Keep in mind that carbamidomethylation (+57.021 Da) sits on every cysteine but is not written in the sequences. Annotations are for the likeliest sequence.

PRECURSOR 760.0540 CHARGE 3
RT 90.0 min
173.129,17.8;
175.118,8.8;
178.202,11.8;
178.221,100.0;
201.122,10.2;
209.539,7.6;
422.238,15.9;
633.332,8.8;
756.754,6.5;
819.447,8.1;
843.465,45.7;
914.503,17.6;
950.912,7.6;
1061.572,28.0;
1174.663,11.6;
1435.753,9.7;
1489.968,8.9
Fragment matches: 175.118 y1+ +R | 633.332 y4+ +SK(gg)E | 843.465 y6+ +PL | 422.238 y6++ | 914.503 y7+ +A | 1061.572 y8+ +F | 1174.663 y9+ +L | 1435.753 y11+ +NF | 201.122 b2+ +SL | 173.129 a2+
Sequence: SLADDNNLNFLFAPLSK(gg)ER [fairly high, 90%]
Chemical formula: C100H156N28O33; Error: +0.5 ppm; Bonds covered: 8 of 18; Species: Homo sapiens; Precursor neutral mass: 2277.140 Da; Residues whose order the peaks leave open: S1-L2, A3-L8, N9-F10, P14-L15, S16-E18

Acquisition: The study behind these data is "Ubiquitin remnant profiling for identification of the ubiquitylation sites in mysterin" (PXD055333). Taxon: Homo sapiens. Sample details: strain: HEK293T; material: cells; genotype: mysterin ATPase mutant (K2426A/K2775A) overexpression; extract: K-ε-GG ubiquitin remnant peptide enrichment. Enzyme used for proteolysis: trypsin. Precursors were fragmented using HCD; instrument: Orbitrap Fusion Lumos.